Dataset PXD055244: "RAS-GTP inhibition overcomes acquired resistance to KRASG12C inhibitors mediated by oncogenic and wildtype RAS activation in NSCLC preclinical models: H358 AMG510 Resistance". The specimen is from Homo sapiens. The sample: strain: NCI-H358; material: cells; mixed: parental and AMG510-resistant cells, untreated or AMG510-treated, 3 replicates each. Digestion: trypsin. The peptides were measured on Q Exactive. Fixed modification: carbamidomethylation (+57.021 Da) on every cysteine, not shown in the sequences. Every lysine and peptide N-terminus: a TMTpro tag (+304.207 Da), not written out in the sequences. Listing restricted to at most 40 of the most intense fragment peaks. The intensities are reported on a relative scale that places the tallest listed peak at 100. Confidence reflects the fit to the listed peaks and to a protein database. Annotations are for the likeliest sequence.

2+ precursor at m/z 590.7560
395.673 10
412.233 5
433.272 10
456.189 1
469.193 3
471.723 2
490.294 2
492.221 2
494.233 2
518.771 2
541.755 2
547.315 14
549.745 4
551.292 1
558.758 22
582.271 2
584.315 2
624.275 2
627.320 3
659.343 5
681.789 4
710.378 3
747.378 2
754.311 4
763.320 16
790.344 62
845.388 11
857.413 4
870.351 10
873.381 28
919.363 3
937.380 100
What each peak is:
937.380 → b5
790.344 → b4
873.381 → b5-CH4SO
558.758 → parent-CH4SO 2+
547.315 → b3
433.272 → b1
919.363 → b5-H2O
490.294 → b2
What it could be:
1. QGGY[Phospho]M[Oxidation]PQ (fairly high)
Formula: C41[13C]7H75N10[15N]2O18PS; Theoretical neutral mass: 1179.4956 Da; Precursor mass error: +1.5 ppm; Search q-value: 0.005; From protein: Interleukin-6 receptor subunit beta (IL6ST, P40189); Residues: 912-918; Protein's organism: Homo sapiens; Residues the ladder does not order: P6-Q7